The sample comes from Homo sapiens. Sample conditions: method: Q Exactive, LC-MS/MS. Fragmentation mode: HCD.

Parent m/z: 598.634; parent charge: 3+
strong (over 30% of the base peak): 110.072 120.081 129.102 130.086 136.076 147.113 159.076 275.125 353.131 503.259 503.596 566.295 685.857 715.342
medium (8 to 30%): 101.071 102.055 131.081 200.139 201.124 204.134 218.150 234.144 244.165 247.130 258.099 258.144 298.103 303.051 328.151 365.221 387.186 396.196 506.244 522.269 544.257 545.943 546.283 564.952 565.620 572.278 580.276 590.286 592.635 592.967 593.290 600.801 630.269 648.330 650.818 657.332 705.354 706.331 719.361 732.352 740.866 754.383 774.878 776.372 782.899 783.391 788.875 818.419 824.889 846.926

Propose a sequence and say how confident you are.
TGAGHGIGRQTTYEFAK
Probability correct: 99%

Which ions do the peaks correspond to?
imm(Q) (101.071), imm(E) (102.055), imm(H) (110.072), imm(F) (120.081), y(1)-H2O (129.102), y(1)-NH3 (130.086), a(2) (131.081), imm(Y) (136.076), y(1) (147.113), b(2) (159.076), y(2)-H2O (200.139), y(2)-NH3 (201.124), y(2) (218.150), y(3) (365.221), y(14)+++ (522.269), y(15)+++ (545.943), y(15)+++ isotope (546.283), y(16)+++ (564.952), prec-H2O+++ (592.635), prec-NH3+++ (592.967), y(10)++ (600.801), y(11)-H2O++ (648.330), b(13)++ (650.818), y(5) (657.332), y(12)++ (685.857), b(14)-H2O++ (706.331), b(14)++ (715.342), y(13)++ (754.383), y(14)++ (782.899), b(15)++ (788.875), y(15)++ (818.419), y(16)++ (846.926)